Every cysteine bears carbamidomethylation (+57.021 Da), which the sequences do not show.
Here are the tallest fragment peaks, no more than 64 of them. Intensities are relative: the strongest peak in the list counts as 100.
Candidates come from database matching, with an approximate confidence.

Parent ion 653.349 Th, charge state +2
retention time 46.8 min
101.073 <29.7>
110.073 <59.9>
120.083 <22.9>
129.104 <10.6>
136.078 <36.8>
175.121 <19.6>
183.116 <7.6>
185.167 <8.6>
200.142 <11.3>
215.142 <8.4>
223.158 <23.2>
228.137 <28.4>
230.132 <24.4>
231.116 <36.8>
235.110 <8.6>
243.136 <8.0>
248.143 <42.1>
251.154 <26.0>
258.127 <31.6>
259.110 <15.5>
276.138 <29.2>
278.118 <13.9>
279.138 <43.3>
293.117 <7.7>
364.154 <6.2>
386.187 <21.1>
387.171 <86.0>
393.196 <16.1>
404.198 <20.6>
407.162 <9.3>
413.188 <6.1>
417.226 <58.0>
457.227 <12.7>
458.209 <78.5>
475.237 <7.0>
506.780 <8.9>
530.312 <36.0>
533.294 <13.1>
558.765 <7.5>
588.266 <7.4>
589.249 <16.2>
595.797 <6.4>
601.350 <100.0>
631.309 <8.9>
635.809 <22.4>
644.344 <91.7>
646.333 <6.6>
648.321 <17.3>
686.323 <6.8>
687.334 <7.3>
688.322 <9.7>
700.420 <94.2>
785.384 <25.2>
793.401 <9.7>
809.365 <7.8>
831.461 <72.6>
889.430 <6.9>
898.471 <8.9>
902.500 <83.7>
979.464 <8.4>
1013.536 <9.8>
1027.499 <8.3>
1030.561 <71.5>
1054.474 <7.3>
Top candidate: QFQAMVAIGANR (confidence 99%)
Molecular formula: C56H92N18O16S
Monoisotopic mass: 1304.6659 Da
Bonds covered: 8 of 11
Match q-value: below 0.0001
Stretches of unproven order: Q1-F2, G9-N11
Assignments: 175.12 y1 | 417.23 y4 | 530.31 y5 | 601.35 y6 | 700.42 y7 | 831.46 y8 | 902.50 y9 | 1030.56 y10 | 276.14 b2 | 404.20 b3 | 475.24 b4 | 1013.54 y10-NH3 | 258.13 b2-H2O | 259.11 b2-NH3 | 386.19 b3-H2O | 387.17 b3-NH3 | 457.23 b4-H2O | 458.21 b4-NH3 | 588.27 b5-H2O | 589.25 b5-NH3 | 687.33 b6-H2O | 688.32 b6-NH3 | 101.07 a1 | 248.14 a2 | 644.34 parent-H2O^2 | 120.08 imm(F)

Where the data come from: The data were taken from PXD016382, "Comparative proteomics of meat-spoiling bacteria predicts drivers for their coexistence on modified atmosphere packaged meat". Recorded for this sample: material: bacterial cells; medium: meat simulation medium; time: exponential growth phase. Proteins were digested with trypsin. Instrument: Q Exactive HF-X (fragmentation by HCD).